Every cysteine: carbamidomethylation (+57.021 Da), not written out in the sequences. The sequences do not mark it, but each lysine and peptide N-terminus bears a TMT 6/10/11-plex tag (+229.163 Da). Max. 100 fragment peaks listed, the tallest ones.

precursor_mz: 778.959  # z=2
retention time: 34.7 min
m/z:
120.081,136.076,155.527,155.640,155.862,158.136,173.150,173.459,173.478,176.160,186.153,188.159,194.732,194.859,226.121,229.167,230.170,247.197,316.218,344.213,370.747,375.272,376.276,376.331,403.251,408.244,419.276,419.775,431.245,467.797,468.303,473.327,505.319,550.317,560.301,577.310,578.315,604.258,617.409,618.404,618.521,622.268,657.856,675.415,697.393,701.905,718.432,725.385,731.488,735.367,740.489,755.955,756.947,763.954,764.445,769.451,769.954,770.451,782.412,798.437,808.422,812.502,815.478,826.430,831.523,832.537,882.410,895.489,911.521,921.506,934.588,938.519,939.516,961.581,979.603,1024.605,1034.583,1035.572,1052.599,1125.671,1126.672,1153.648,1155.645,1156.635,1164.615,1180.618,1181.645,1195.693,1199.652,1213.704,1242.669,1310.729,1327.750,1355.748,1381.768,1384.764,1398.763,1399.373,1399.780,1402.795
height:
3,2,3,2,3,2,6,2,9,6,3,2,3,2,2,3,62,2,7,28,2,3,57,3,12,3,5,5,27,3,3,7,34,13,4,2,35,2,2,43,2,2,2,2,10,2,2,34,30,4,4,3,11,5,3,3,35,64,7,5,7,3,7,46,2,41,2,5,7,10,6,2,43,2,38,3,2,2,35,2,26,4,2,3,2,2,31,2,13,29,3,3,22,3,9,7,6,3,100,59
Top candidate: NSFFTLLEK
P(correct): 99%
Lower-ranked matches: none close
Modified residues: only the fixed ones | Formula: C68[13C]8H119N13[15N]2O19 | Calculated monoisotopic mass: 1555.9016 Da | Share of listed intensity explained: 67% | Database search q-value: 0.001
Fragment annotation: [(120.081, "F immonium"), (230.170, "cleaved tag"), (316.218, "a1"), (344.213, "b1"), (376.276, "y1"), (403.251, "a2"), (431.245, "b2"), (505.319, "y2"), (550.317, "a3"), (560.301, "b3-18"), (578.315, "b3"), (618.404, "y3"), (697.393, "a4"), (725.385, "b4"), (731.488, "y4"), (769.954, "p-18^2+"), (770.451, "p-17^2+"), (798.437, "a5"), (808.422, "b5-18"), (826.430, "b5"), (832.537, "y5"), (911.521, "a6"), (921.506, "b6-18"), (939.516, "b6"), (979.603, "y6"), (1024.605, "a7"), (1034.583, "b7-18"), (1035.572, "b7-17"), (1052.599, "b7"), (1126.672, "y7"), (1153.648, "a8"), (1164.615, "b8-17"), (1181.645, "b8"), (1195.693, "y8-18"), (1213.704, "y8")]

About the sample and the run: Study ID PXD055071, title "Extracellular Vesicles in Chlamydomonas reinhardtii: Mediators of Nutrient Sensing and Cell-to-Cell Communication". Material from Chlamydomonas reinhardtii was analysed. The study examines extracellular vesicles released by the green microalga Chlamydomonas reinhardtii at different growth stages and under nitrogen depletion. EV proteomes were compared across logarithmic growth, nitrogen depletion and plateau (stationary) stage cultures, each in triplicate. Proteins were subjected to digestion with trypsin. How were the spectra acquired? On Orbitrap Fusion, using HCD.